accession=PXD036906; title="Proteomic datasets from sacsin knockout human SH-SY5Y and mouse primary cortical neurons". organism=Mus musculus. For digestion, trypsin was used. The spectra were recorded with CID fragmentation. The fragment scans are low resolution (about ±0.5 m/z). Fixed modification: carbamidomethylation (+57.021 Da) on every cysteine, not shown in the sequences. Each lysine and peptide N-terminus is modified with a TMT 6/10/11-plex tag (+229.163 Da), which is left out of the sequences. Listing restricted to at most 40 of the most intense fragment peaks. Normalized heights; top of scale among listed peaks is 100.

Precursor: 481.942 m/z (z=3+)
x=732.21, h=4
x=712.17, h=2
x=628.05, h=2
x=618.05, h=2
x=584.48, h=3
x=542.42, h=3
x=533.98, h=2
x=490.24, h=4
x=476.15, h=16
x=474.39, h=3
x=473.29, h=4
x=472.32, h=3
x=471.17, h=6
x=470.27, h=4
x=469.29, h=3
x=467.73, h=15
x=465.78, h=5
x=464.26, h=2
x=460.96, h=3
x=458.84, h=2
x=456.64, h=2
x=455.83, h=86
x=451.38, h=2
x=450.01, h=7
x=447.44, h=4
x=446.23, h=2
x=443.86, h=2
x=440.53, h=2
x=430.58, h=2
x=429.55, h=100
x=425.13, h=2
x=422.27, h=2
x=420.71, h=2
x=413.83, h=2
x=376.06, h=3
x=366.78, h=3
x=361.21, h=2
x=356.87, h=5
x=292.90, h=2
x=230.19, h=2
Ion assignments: 366.78 [y6++], 471.17 [b2], 476.15 [precursor-H2O+++], 490.24 [y4], 732.21 [y6]
Sequences that fit:
1) LQLQNQESVR	0.90
Elemental formula: C58[13C]4H107N18[15N]O20 | Share of listed intensity explained: 10% | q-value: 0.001 | From protein: SRC kinase signaling inhibitor 1 (Srcin1, A0A571BG39) | Position in protein: 675-684 | Precursor neutral mass: 1442.804 Da | Stretches of unproven order: L1-Q2, L3-Q4, N5-Q6, E7-R10